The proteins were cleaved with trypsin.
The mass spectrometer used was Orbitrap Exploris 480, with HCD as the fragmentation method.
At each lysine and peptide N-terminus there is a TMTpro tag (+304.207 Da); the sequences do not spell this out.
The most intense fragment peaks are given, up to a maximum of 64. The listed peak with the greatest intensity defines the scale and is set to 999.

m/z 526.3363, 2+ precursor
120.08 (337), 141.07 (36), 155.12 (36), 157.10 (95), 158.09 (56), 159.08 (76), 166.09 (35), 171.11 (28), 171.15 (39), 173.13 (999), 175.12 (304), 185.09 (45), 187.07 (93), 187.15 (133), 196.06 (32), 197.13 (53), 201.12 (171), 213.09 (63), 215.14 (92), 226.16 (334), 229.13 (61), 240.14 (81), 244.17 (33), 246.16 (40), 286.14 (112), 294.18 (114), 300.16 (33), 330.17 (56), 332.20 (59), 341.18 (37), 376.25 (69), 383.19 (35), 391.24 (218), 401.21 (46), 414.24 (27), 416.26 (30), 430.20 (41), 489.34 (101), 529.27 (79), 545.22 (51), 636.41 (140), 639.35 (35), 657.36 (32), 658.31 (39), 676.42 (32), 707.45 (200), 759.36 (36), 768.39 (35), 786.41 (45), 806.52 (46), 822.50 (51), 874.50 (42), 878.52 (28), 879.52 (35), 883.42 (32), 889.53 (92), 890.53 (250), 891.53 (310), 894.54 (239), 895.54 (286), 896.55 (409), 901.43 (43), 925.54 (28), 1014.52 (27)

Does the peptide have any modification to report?
Negative.

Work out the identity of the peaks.
175.12 = y(1) +R, 246.16 = y(2) +A, 416.26 = y(4) +AV, 676.42 = y(6) +LF, 376.25 = b(1) +A, 489.34 = b(2) +L, 636.41 = b(3) +F, 707.45 = b(4) +A, 806.52 = b(5) +V, 158.09 = y(1)-NH3, 229.13 = y(2)-NH3, 332.20 = internal LFA, 120.08 = immonium F

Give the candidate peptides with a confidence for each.
ALFAVAR
Reliability: 99%